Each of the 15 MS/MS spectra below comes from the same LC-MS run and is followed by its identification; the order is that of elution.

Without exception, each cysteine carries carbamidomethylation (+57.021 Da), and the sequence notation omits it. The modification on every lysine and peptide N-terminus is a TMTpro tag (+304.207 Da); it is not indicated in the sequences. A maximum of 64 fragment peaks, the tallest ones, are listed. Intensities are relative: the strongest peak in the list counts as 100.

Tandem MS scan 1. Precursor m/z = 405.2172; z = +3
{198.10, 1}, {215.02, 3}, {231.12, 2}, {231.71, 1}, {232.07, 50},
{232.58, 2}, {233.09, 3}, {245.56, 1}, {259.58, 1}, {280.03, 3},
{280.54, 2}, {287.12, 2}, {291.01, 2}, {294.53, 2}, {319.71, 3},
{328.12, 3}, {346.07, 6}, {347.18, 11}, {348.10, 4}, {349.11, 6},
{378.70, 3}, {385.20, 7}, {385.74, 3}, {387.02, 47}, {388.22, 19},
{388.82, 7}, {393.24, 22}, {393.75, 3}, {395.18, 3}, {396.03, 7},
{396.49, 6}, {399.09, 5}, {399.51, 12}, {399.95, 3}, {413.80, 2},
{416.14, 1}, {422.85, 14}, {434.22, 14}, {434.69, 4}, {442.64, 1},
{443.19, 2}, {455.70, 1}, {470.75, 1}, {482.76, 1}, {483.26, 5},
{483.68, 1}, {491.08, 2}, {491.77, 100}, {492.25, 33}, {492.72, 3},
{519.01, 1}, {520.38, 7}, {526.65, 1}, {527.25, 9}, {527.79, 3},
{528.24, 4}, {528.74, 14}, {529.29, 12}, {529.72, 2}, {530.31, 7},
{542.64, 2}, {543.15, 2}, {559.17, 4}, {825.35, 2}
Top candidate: RGHPDDGR
Conf.: 99%
Alternatives: none
Mods: only the fixed ones
Share of listed intensity explained: 39%
Bond coverage: 4 of 7
Source protein: HTH-type transcriptional regulator ywaE (KY5_2593c, A0A291Q7B4)
Residues whose order the peaks leave open: R1-H3, P4-D5
Peaks accounted for:
y2: 232.07
y3: 347.18
y5: 559.17
b5^2: 434.22
b6^2: 491.77
b7^2: 520.38
precursor-H2O^3: 399.51

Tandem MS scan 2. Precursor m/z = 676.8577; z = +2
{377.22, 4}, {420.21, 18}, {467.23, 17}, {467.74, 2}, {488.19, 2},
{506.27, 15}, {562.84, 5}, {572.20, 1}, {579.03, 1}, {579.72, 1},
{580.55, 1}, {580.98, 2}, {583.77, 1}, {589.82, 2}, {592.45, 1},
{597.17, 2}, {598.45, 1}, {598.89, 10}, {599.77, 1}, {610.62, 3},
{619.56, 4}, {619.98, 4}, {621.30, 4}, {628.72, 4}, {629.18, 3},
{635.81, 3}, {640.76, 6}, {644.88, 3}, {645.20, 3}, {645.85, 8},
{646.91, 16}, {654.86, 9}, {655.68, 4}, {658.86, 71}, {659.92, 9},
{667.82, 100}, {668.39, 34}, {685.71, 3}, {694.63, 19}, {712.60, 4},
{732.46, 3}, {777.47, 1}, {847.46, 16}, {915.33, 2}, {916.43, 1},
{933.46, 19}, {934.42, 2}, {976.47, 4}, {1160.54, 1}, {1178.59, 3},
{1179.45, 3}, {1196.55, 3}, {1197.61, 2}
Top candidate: DGVRDETTR
Conf.: 99%
Alternatives: none
Mods: only the fixed ones
Share of listed intensity explained: 46%
Bond coverage: 5 of 8
Source protein: Xylose isomerase-like TIM barrel domain-containing protein (KY5_6940, A0A291QK58)
Residues whose order the peaks leave open: G2-R4
Peaks accounted for:
y3: 377.22
y4: 506.27
y5: 621.30
y8: 933.46
y8^2: 467.23
b1: 420.21
b4: 732.46
b5: 847.46
b6: 976.47
b8: 1178.59
b8^2: 589.82
b8-H2O: 1160.54
precursor-H2O^2: 667.82
y8 iso1: 934.42
b8 iso1: 1179.45

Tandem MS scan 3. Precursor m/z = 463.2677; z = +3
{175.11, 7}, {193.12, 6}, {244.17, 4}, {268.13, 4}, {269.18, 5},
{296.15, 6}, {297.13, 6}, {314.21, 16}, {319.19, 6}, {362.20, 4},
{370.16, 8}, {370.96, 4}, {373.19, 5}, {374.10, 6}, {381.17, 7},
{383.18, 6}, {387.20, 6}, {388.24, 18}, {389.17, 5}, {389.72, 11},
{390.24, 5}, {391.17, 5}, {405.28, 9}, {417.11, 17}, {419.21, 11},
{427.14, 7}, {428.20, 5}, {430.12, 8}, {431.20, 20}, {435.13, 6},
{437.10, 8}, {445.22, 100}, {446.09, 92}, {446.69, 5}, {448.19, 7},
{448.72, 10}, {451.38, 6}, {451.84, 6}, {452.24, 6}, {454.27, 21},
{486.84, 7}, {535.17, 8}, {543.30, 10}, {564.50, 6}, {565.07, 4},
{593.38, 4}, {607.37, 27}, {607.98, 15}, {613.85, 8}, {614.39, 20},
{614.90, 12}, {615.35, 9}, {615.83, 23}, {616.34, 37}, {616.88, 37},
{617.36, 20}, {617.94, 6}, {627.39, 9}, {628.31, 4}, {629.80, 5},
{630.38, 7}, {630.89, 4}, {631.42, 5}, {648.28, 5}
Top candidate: RWNPNIQR
Conf.: 90%
Alternatives: none
Mods: only the fixed ones
Share of listed intensity explained: 10%
Bond coverage: 4 of 7
Source protein: Large ribosomal subunit protein bL28 (rpmB, A0A291QH45)
Residues whose order the peaks leave open: R1-N3, N5-I6
Peaks accounted for:
y1: 175.11
y5: 627.39
y5^2: 314.21
b4^2: 430.12
b6^2: 543.30
b7^2: 607.37
y5 iso1: 628.31

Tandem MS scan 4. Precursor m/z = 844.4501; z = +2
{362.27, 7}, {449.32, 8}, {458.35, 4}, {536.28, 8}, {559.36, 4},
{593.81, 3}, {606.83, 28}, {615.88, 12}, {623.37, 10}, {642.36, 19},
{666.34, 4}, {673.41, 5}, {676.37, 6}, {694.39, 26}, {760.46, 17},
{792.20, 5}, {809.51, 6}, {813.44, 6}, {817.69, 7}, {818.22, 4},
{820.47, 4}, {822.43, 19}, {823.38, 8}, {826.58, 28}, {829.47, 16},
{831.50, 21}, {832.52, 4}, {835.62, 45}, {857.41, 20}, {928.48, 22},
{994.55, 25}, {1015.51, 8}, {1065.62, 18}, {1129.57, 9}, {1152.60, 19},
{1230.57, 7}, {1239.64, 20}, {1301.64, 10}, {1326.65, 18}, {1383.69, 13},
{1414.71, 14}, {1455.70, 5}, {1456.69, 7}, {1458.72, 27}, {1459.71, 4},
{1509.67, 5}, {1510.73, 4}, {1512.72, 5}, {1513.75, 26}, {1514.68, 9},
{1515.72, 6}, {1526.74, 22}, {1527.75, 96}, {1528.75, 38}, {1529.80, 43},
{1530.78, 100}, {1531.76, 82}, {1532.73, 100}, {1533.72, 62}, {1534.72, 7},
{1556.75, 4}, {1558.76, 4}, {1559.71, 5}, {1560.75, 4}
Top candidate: GSSSAYASNTALVR
Conf.: 99%
Alternatives: none
Mods: only the fixed ones
Share of listed intensity explained: 34%
Bond coverage: 13 of 13
Source protein: Gamma-glutamyl phosphate reductase (proA, A0A291Q8B3)
Residues whose order the peaks leave open: none
Peaks accounted for:
y4: 458.35
y5: 559.36
y6: 673.41
y7: 760.46
y8: 831.50
y9: 994.55
y10: 1065.62
y11: 1152.60
y12: 1239.64
y13: 1326.65
b1: 362.27
b2: 449.32
b3: 536.28
b4: 623.37
b5: 694.39
b6: 857.41
b7: 928.48
b8: 1015.51
b9: 1129.57
b10: 1230.57
b11: 1301.64
b12: 1414.71
b13: 1513.75
y8-H2O: 813.44
b5-H2O: 676.37
a5: 666.34
a6: 829.47
precursor-H2O^2: 835.62
y8 iso1: 832.52
b13 iso1: 1514.68

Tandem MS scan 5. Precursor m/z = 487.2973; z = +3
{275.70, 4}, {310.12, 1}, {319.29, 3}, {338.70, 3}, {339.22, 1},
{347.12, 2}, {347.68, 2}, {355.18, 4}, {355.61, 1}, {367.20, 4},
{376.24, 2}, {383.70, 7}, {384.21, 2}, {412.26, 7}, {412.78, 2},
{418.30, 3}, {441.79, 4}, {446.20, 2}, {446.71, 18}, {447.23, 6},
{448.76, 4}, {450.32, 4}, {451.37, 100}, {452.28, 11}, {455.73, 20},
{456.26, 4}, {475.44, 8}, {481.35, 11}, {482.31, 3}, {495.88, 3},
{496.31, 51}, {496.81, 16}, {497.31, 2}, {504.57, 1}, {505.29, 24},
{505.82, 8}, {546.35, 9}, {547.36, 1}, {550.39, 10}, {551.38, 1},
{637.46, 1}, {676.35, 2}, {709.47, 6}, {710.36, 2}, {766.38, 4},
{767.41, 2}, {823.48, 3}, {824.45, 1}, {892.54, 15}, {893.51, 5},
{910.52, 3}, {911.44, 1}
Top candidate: IQYGGSVK
Conf.: 99%
Alternatives: none
Mods: only the fixed ones
Share of listed intensity explained: 80%
Bond coverage: 7 of 7
Source protein: Triosephosphate isomerase (tpiA, A0A291Q5X7)
Residues whose order the peaks leave open: none
Peaks accounted for:
y1: 451.37
y2: 550.39
y2^2: 275.70
y3^2: 319.29
y4^2: 347.68
b1: 418.30
b2: 546.35
b3: 709.47
b4: 766.38
b4^2: 383.70
b5: 823.48
b5^2: 412.26
b6: 910.52
b6^2: 455.73
b7^2: 505.29
y4-H2O^2: 338.70
y5-H2O^2: 367.20
y6-H2O^2: 448.76
b6-H2O: 892.54
b6-H2O^2: 446.71
b7-H2O^2: 496.31
precursor-H2O^3: 481.35
y1 iso1: 452.28
b2 iso1: 547.36
y2 iso1: 551.38
b3 iso1: 710.36
b4 iso1: 767.41
b5 iso1: 824.45
b6 iso1: 911.44

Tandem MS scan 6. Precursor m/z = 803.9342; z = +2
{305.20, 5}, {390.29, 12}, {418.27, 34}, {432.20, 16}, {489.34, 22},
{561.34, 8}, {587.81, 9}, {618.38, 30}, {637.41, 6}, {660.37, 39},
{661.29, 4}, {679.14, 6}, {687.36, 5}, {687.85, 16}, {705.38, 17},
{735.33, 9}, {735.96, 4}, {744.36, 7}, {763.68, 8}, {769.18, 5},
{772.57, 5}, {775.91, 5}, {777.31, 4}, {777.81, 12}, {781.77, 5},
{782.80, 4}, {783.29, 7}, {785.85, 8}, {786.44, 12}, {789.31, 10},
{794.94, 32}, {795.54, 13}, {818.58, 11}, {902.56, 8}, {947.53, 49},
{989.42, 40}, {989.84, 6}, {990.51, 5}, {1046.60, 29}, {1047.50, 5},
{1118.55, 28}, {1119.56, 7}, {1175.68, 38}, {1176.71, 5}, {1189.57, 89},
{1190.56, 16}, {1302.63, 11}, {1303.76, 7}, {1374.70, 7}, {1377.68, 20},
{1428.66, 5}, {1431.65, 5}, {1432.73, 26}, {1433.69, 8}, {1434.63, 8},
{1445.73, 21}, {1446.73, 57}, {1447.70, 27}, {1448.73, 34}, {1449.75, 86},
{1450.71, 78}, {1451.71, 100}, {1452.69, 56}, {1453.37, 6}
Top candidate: LAESLEVEQER
Conf.: 99%
Alternatives: none
Mods: only the fixed ones
Share of listed intensity explained: 46%
Bond coverage: 9 of 10
Source protein: Putative phosphotransferase (KY5_5845c, A0A291QHE1)
Residues whose order the peaks leave open: Q9-E10
Peaks accounted for:
y3: 432.20
y4: 561.34
y5: 660.37
y6: 789.31
y7: 902.56
y8: 989.42
y9: 1118.55
y10: 1189.57
b1: 418.27
b2: 489.34
b3: 618.38
b4: 705.38
b5: 818.58
b6: 947.53
b7: 1046.60
b8: 1175.68
b10: 1432.73
b4-H2O: 687.36
a1: 390.29
precursor-H2O^2: 794.94
y5 iso1: 661.29
b7 iso1: 1047.50
y9 iso1: 1119.56
b8 iso1: 1176.71
y10 iso1: 1190.56
b10 iso1: 1433.69

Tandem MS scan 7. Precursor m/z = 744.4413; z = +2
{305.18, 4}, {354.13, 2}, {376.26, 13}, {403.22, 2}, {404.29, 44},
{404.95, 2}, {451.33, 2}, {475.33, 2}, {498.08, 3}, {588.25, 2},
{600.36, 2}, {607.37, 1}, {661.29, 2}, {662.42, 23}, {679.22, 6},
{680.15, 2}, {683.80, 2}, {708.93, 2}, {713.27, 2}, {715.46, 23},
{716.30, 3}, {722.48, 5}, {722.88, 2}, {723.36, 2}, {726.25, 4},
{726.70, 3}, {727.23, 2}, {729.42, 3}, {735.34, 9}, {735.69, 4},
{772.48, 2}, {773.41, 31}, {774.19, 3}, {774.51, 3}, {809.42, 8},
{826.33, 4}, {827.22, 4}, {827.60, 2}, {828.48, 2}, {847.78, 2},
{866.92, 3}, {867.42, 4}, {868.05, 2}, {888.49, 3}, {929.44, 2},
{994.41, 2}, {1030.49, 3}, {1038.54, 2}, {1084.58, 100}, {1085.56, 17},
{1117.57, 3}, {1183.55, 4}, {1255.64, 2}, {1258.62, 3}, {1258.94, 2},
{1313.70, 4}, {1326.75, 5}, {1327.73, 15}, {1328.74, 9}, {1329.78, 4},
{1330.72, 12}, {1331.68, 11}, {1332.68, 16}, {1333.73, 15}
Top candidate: VPVDLTTSPVR
Conf.: 99%
Alternatives: none
Mods: only the fixed ones
Share of listed intensity explained: 54%
Bond coverage: 7 of 10
Source protein: Uncharacterized protein (KY5_3950, A0A291QBM5)
Residues whose order the peaks leave open: P2-V3, P9-V10
Peaks accounted for:
y7: 773.41
y8: 888.49
y10: 1084.58
b1: 404.29
b3: 600.36
b4: 715.46
b5: 828.48
b7: 1030.49
b8: 1117.57
b10: 1313.70
a1: 376.26
precursor-H2O^2: 735.34
b4 iso1: 716.30
y10 iso1: 1085.56

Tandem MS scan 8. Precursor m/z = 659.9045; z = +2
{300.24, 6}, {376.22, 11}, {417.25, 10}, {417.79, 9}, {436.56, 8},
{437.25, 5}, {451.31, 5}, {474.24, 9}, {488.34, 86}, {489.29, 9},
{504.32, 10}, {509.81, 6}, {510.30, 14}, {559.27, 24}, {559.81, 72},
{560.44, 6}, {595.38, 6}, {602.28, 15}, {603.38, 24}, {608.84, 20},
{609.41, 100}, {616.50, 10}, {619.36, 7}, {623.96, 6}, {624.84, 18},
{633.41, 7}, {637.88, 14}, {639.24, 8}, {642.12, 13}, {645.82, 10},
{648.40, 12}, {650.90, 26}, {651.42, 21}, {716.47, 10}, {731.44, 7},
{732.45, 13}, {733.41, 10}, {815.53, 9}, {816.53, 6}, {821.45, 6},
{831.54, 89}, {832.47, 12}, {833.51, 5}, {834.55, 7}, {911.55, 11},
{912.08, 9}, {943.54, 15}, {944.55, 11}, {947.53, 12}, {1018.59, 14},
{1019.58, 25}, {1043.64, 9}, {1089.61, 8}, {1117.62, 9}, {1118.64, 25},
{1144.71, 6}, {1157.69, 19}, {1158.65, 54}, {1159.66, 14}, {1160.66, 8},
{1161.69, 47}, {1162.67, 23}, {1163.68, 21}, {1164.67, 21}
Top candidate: AQVLDLVTR
Conf.: 99%
Alternatives: none
Mods: only the fixed ones
Share of listed intensity explained: 28%
Bond coverage: 5 of 8
Source protein: histidinol-phosphate transaminase (KY5_0513, A0A291Q1B5)
Residues whose order the peaks leave open: V3-D5, L6-V7
Peaks accounted for:
y4: 488.34
y7: 815.53
y8: 943.54
b1: 376.22
b2: 504.32
b5: 831.54
b7: 1043.64
b8: 1144.71
y5 or b3: 603.38
y6 or b4: 716.47
precursor-H2O^2: 650.90
y4 iso1: 489.29
b5 iso1: 832.47

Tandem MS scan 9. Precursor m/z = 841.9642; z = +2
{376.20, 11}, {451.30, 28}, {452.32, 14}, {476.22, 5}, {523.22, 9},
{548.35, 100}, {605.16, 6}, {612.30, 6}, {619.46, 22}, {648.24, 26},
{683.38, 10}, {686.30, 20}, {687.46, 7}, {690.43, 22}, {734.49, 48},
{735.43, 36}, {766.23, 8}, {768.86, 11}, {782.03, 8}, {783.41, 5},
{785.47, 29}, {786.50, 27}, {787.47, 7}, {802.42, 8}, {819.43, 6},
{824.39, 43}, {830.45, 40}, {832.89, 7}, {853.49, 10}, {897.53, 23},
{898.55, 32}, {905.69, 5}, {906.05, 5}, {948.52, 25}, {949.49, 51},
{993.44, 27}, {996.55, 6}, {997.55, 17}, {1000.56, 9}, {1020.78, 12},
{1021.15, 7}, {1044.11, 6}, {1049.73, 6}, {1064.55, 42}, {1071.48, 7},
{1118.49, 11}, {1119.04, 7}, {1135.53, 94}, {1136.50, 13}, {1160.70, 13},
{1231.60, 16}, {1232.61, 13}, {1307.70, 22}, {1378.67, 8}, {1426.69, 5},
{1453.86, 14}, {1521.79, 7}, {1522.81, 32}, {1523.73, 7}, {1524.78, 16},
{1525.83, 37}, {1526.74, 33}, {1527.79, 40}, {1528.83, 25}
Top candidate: FCAFYAAPK
Conf.: 99%
Alternatives: none
Mods: only the fixed ones
Share of listed intensity explained: 38%
Bond coverage: 8 of 8
Source protein: Cyclic dehypoxanthine futalosine synthase (mqnC, A0A291QE57)
Residues whose order the peaks leave open: none
Peaks accounted for:
y1: 451.30
y2: 548.35
y3: 619.46
y4: 690.43
y5: 853.49
y6: 1000.56
y7: 1071.48
y8: 1231.60
b1: 452.32
b2: 612.30
b3: 683.38
b4: 830.45
b5: 993.44
b6: 1064.55
b7: 1135.53
b8: 1232.61
a4: 802.42
precursor-H2O^2: 832.89
b7 iso1: 1136.50

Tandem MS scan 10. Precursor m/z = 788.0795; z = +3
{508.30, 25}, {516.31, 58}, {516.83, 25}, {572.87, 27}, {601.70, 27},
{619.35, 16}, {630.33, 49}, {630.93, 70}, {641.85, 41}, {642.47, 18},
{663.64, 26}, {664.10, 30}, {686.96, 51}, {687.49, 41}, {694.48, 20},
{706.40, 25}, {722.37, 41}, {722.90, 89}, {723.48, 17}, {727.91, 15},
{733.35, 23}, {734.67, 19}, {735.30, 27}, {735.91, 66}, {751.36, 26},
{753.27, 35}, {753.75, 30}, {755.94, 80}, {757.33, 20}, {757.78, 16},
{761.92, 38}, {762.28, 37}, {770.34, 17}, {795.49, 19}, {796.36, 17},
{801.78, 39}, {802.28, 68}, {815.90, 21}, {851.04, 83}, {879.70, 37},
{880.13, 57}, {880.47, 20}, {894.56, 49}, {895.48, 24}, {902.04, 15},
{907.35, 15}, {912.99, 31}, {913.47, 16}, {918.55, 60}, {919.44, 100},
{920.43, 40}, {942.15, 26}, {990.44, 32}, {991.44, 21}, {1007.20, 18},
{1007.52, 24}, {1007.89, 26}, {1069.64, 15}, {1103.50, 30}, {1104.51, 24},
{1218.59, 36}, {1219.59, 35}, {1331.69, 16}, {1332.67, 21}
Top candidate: VVEYVHLDLAGESNVEER
Conf.: 99%
Alternatives: none
Mods: only the fixed ones
Share of listed intensity explained: 36%
Bond coverage: 9 of 17
Source protein: SC6G10.11c, len: 79aa (KY5_2123c, A0A291Q5Y1)
Residues whose order the peaks leave open: V1-Y4, S13-R18
Peaks accounted for:
y6: 733.35
y8: 919.44
y9: 990.44
y10: 1103.50
y11: 1218.59
y12: 1331.69
y13^2: 735.30
b4: 795.49
b5: 894.56
b6^2: 516.31
b7^2: 572.87
b8^2: 630.33
b9^2: 686.96
b10^2: 722.90
b11^2: 751.36
b12^2: 815.90
b5 iso1: 895.48
y8 iso1: 920.43
y9 iso1: 991.44
y10 iso1: 1104.51
y11 iso1: 1219.59

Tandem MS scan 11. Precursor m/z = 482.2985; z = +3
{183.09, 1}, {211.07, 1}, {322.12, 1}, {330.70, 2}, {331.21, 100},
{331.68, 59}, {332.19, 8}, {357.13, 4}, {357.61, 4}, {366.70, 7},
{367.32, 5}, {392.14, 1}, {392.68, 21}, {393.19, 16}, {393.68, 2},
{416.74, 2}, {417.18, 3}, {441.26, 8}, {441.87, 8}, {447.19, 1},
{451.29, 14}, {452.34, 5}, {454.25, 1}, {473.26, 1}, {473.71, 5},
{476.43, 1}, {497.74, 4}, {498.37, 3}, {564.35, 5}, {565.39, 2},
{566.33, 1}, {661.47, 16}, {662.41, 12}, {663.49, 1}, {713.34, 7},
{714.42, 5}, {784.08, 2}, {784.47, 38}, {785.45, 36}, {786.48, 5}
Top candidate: GFGFAPLK
Conf.: 99%
Alternatives: none
Mods: only the fixed ones
Share of listed intensity explained: 55%
Bond coverage: 4 of 7
Source protein: Acetylornithine deacetylase/Succinyl-diaminopimelate desuccinylase-related deacylase (KY5_1509c, A0A291Q4V6)
Residues whose order the peaks leave open: G1-F4
Peaks accounted for:
y1: 451.29
y2: 564.35
y3: 661.47
y3^2: 331.21
y4^2: 366.70
b4: 713.34
b4^2: 357.13
b5: 784.47
b5^2: 392.68
b6^2: 441.26
b7^2: 497.74
y1 iso1: 452.34
y2 iso1: 565.39

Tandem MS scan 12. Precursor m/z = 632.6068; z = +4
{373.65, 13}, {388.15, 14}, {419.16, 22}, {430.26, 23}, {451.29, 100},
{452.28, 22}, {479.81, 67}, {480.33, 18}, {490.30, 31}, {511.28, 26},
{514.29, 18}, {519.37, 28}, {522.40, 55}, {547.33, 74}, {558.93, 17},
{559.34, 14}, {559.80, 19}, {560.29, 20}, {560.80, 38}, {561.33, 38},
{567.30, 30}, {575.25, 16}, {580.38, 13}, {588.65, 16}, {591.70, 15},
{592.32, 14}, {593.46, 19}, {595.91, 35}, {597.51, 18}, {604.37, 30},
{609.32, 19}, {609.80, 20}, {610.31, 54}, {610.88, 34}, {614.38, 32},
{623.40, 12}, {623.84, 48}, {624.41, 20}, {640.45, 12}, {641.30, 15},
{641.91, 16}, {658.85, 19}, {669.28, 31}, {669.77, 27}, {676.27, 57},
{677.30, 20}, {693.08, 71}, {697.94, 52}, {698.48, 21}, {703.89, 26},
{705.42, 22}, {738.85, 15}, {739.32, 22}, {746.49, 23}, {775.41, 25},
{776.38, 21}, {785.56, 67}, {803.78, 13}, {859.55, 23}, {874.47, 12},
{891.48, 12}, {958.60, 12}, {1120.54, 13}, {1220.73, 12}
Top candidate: QVDVLVCYLPVGSEAAAK
Conf.: 99%
Alternatives: none
Mods: only the fixed ones
Share of listed intensity explained: 30%
Bond coverage: 9 of 17
Source protein: Inositol-1-phosphate synthase (KY5_4044, A0A291QBR0)
Residues whose order the peaks leave open: Q1-V4, P10-A15
Peaks accounted for:
y1: 451.29
y2: 522.40
y3: 593.46
y9^2: 567.30
y10^2: 623.84
y11^2: 705.42
y12^2: 785.56
y14^2: 891.48
b5: 859.55
b6: 958.60
b9^2: 697.94
y5-H2O: 775.41
b2-H2O: 514.29
b4 or b10^2: 746.49
y1 iso1: 452.28

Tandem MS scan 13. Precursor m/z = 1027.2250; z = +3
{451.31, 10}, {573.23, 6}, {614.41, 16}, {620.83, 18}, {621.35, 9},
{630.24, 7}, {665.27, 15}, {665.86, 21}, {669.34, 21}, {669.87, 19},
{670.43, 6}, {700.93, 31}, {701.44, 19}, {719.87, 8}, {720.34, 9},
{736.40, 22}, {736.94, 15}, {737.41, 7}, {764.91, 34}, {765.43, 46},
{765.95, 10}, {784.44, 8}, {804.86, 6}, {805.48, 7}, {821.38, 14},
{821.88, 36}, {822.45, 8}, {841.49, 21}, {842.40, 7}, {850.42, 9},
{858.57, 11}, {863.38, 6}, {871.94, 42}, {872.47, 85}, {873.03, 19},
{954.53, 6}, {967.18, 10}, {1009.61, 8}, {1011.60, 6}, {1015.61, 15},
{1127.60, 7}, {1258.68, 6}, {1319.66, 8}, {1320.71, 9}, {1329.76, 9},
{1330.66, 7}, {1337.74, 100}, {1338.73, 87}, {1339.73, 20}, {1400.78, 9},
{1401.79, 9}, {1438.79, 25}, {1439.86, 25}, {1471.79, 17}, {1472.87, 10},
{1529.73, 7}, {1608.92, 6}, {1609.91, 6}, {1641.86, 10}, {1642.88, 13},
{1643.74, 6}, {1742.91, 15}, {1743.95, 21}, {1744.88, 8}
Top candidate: TFAAYGETLAAAGLTPNDGLGGIYK
Conf.: 99%
Alternatives: none
Mods: only the fixed ones
Share of listed intensity explained: 64%
Bond coverage: 15 of 24
Source protein: Isocitrate dehydrogenase [NADP] (KY5_1371c, A0A291Q3V9)
Residues whose order the peaks leave open: T1-Y5, G6-L9, N17-D18, G22-I23
Peaks accounted for:
y1: 451.31
y2: 614.41
y4: 784.44
y5: 841.49
y6: 954.53
y7: 1011.60
y9^2: 620.83
y10: 1337.74
y10^2: 669.34
y11: 1438.79
y11^2: 719.87
y13: 1608.92
y13^2: 804.86
b5: 858.57
b9: 1258.68
b10: 1329.76
b11: 1400.78
b11^2: 700.93
b12: 1471.79
b12^2: 736.40
b13^2: 764.91
b14: 1641.86
b14^2: 821.88
b15: 1742.91
b15^2: 872.47
y10-H2O: 1319.66
y10-NH3: 1320.71
y18-H2O^2: 1009.61
b8-H2O: 1127.60
y5 iso1: 842.40
b10 iso1: 1330.66
y10 iso1: 1338.73
b11 iso1: 1401.79
y11 iso1: 1439.86
b12 iso1: 1472.87
y13 iso1: 1609.91

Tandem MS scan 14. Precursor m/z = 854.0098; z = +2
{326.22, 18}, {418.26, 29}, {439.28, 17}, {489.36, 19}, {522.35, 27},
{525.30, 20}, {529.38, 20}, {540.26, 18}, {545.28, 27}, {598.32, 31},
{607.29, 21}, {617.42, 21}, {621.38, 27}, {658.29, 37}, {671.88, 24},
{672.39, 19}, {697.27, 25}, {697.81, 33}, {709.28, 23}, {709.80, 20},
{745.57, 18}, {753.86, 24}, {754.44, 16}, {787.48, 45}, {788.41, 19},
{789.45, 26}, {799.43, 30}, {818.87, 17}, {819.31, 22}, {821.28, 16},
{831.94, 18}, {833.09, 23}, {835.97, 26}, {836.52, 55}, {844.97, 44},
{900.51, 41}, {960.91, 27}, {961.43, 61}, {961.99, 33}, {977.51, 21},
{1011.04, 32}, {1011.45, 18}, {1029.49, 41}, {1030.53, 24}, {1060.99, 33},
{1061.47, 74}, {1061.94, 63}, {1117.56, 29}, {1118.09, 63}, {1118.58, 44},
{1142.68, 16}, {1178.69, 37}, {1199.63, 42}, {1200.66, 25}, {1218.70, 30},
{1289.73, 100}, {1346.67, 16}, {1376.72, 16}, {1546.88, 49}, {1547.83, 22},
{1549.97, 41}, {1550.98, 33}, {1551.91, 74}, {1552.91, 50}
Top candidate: LATVFGTLALPSGR
Conf.: 90%
Alternatives: none
Mods: only the fixed ones
Share of listed intensity explained: 18%
Bond coverage: 5 of 13
Source protein: HTH cro/C1-type domain-containing protein (KY5_7750, A0A291QMI3)
Residues whose order the peaks leave open: V4-F5, G6-A9, L10-R14
Peaks accounted for:
y5: 529.38
y11: 1117.56
y12: 1218.70
y13: 1289.73
b1: 418.26
b2: 489.36
b5: 836.52
b9: 1178.69
precursor-H2O^2: 844.97

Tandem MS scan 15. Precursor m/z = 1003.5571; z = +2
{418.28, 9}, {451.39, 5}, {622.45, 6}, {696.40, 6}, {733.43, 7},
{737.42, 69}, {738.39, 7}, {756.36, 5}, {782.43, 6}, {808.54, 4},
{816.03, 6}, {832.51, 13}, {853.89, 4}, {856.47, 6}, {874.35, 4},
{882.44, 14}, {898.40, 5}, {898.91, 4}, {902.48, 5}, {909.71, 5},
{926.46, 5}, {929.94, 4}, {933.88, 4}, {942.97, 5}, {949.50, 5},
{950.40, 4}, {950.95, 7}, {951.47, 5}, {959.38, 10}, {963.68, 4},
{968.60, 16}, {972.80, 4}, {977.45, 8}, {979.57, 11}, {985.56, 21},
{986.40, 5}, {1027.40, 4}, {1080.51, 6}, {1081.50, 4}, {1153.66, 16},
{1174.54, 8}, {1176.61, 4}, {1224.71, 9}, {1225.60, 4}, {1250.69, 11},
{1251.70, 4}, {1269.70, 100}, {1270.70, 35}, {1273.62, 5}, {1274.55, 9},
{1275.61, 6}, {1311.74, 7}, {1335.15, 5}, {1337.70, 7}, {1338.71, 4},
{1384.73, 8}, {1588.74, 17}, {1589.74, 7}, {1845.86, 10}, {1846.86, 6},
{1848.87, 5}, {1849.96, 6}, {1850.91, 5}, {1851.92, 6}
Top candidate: IGFDPGDVAVLACLVR
Conf.: 90%
Alternatives: none
Mods: only the fixed ones
Share of listed intensity explained: 43%
Bond coverage: 5 of 15
Source protein: Bifunctional uridylyltransferase/uridylyl-removing enzyme (glnD, A0A291QGY9)
Residues whose order the peaks leave open: G2-F3, P5-V8, V10-R16
Peaks accounted for:
y8^2: 451.39
y12: 1269.70
y13: 1384.73
y15: 1588.74
b1: 418.28
b3: 622.45
b4: 737.42
b9: 1176.61
b4 iso1: 738.39
y12 iso1: 1270.70
y15 iso1: 1589.74

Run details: The sample derives from Streptomyces formicae. Experimental condition: material: whole-cell biomass; medium: SFM agar; time: 5 days growth. Digestion protease: trypsin. Acquisition details: instrument Orbitrap Eclipse, fragmentation CID. MS2 resolution: low (0.5 m/z tolerance).